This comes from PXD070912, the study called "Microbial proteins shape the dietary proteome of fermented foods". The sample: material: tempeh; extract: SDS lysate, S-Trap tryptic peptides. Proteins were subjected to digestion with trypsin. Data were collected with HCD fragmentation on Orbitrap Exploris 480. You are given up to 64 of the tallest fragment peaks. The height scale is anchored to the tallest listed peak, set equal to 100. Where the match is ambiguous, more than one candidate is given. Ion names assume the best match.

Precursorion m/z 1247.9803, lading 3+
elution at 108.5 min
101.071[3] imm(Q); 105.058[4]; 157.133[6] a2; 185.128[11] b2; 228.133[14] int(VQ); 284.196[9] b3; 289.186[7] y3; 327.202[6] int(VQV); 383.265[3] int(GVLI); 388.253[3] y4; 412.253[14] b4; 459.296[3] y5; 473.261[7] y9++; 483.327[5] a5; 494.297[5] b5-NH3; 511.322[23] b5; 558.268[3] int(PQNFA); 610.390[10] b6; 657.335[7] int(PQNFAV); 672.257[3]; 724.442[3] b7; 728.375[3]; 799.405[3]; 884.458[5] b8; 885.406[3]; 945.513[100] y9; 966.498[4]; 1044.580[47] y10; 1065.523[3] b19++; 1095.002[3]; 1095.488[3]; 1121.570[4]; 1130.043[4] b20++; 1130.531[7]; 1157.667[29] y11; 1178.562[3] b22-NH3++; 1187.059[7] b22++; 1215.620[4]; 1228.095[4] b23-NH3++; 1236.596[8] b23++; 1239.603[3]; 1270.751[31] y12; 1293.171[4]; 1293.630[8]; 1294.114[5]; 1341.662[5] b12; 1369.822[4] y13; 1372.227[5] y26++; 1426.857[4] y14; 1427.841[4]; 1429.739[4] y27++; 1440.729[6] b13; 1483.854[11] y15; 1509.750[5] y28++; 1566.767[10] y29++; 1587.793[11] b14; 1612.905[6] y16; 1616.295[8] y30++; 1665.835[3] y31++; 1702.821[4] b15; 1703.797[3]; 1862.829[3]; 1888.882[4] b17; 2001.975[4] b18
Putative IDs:
1. ALVQVVNC[Carbamidomethyl]N[Deamidated]GERVFDGELQEGGVLIVPQNFAVAAK (confident, 98%)
Modified residues: carbamidomethylation on C8 and deamidation on N9
Calculated monoisotopic mass: 3740.9196 Da
Explained intensity: 87%
Cleavages seen: 25 of 34
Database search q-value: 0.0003
Observed mass: 3740.919 Da